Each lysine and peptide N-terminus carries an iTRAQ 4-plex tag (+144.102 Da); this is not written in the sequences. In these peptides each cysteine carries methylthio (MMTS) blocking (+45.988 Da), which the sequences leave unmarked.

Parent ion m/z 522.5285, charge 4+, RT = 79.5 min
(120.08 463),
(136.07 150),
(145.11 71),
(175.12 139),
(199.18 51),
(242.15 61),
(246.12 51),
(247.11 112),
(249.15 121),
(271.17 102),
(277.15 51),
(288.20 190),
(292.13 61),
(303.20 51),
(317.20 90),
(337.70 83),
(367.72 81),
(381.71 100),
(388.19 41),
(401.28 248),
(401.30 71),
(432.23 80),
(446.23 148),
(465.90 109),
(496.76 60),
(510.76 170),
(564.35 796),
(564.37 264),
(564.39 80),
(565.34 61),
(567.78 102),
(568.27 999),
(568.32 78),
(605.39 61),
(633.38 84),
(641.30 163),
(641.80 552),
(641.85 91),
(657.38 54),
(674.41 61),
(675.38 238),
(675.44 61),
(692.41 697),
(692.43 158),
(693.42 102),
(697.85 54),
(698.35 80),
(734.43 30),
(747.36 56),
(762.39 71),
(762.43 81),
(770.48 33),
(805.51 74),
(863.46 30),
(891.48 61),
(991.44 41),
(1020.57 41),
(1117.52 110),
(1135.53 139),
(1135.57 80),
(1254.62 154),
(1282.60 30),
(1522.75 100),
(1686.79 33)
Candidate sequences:
#1 KSEEEEDFLQYLLR, probability 0.99
Mass error: +1.1 ppm | Matched intensity: 58% | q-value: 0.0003 | Residues the ladder does not order: K1-E3
Peak labels:
b7++ 568.27
y4 564.35
y5 692.41
b8++ 641.80
y5-NH3 675.38
y2 288.20
b6++ 510.76
b5++ 446.23
y1 175.12
b7 1135.53
b7-H2O 1117.52
y2-NH3 271.17
b4++ 381.71
b3++ 317.20
b3 633.38
b4 762.43
b9++ 698.35
y6 805.51
whole tag 145.11
a3 605.39
b5 891.48
QY internal 292.13
YL internal 277.15
b11 1686.79
a4 734.43
b8 1282.60

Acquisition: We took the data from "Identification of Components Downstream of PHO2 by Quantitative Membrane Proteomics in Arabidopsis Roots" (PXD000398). The sample was sourced from Arabidopsis thaliana. Digested with trypsin. MS used: TripleTOF 5600.